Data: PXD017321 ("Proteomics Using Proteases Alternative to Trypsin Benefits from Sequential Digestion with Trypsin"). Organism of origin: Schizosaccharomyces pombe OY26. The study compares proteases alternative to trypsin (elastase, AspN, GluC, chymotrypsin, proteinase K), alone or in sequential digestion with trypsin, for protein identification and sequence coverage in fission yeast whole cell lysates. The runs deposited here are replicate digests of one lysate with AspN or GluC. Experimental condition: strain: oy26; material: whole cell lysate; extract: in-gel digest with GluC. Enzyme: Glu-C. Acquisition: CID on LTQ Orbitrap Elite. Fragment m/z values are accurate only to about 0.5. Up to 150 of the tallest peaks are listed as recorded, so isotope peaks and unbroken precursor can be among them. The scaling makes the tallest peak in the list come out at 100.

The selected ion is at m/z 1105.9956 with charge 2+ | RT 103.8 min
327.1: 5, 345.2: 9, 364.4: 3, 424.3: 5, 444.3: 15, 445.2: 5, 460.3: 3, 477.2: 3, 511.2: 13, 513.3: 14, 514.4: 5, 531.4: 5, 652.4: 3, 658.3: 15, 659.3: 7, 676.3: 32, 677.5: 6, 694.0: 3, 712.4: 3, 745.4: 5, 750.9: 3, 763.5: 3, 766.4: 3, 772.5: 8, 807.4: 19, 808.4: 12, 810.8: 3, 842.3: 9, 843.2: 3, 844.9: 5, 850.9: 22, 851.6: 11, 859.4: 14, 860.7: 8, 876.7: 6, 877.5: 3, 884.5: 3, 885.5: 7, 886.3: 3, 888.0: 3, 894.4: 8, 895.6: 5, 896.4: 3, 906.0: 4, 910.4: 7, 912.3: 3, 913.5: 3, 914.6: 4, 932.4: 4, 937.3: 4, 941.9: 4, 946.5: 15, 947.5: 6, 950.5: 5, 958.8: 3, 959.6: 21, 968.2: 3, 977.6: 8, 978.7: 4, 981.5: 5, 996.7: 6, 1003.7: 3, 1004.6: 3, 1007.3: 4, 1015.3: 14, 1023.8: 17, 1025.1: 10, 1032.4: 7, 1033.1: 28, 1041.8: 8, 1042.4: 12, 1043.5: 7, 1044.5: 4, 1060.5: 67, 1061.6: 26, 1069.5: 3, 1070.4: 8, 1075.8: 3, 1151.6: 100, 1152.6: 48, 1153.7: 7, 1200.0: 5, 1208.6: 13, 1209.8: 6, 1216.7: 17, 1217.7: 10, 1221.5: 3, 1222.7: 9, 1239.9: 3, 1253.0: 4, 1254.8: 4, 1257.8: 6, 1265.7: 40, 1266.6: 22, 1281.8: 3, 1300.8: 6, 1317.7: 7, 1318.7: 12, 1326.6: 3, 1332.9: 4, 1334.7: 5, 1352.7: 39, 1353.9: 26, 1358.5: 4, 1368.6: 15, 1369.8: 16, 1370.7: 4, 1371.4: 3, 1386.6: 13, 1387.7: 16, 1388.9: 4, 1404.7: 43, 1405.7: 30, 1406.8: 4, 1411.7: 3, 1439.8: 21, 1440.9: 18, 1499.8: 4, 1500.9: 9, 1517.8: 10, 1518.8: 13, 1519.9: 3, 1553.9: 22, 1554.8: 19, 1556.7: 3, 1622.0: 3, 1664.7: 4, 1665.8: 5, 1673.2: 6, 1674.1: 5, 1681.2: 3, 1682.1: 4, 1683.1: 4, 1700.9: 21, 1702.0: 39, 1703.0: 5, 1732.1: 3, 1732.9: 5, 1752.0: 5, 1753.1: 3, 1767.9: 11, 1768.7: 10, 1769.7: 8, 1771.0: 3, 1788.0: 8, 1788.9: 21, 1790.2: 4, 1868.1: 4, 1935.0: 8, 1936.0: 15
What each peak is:
b3-H2O	327.1
b3	345.2
y3	424.3
b4	444.3
b4 isotope	445.2
y4	511.2
b5-H2O	513.3
b5	531.4
y5	658.3
b6-H2O	676.3
y6	772.5
b7	807.4
b7 isotope	808.4
y7	859.4
y8	946.5
y8 isotope	947.5
b9-H2O	977.6
b9-H2O isotope	978.7
y10-H2O	1042.4
y10	1060.5
y10 isotope	1061.6
b10	1151.6
b10 isotope	1152.6
b11	1208.6
b11 isotope	1209.8
y11	1216.7
y11 isotope	1217.7
b12	1265.7
b12 isotope	1266.6
y12	1317.7
b13-H2O	1334.7
b13	1352.7
y13-H2O	1386.6
y13-NH3	1387.7
y13-NH3 isotope	1388.9
y13	1404.7
y13 isotope	1405.7
b14	1439.8
b14 isotope	1440.9
y14-H2O	1499.8
y14	1517.8
b15	1553.9
b15 isotope	1554.8
b16	1700.9
y16	1767.9
b17	1788.0
b18	1935.0
ID: (ac)-SSQVSYLSTRGGSSNFSFEE
Assignment confidence: secure
PTMs: acetylation on the N-terminus
Chemical formula: C94H139N25O37
Intensity explained: 56%
Bonds covered: 16 of 19
Protein match: Threonine synthase (thrc, Q42598)
Location: 2-21
Taxon: Schizosaccharomyces pombe
Measured neutral mass: 2209.977 Da